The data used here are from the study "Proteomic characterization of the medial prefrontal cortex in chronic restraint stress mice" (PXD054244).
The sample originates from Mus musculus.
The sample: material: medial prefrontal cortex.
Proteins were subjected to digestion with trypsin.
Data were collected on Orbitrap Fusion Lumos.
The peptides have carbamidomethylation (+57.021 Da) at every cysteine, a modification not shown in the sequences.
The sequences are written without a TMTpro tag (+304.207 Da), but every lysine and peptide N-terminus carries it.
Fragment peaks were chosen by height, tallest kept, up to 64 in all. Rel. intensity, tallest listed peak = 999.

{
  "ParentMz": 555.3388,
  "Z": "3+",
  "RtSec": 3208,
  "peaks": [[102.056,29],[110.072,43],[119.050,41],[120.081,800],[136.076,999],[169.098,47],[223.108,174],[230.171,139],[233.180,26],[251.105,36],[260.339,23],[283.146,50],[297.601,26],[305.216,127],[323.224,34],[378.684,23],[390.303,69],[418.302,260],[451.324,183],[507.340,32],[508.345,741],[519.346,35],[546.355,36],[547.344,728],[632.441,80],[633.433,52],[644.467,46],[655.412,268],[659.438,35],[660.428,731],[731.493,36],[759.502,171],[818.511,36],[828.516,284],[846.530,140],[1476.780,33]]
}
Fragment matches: 102.056 is Imm-E | 120.081 is Imm-F | 136.076 is Imm-Y | 223.108 is int SY-CO | 251.105 is int SY | 305.216 is tag ion | 390.303 is a1 | 418.302 is b1 | 451.324 is y1 | 508.345 is y2 | 519.346 is a2 | 547.344 is b2 | 632.441 is a3 | 655.412 is y3 | 660.428 is b3 | 759.502 is b4 | 828.516 is b5-H2O | 846.530 is b5
Sequences that fit:
- LELVSYFGK - 99%
Mods: only the fixed ones
Mass error: +6.2 ppm
Explained intensity: 89%
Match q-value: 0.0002
Protein match: 2',3'-cyclic-nucleotide 3'-phosphodiesterase (Cnp, P16330)
Residues: 235-243
Precursor neutral mass: 1662.995 Da
Residues whose order the peaks leave open: none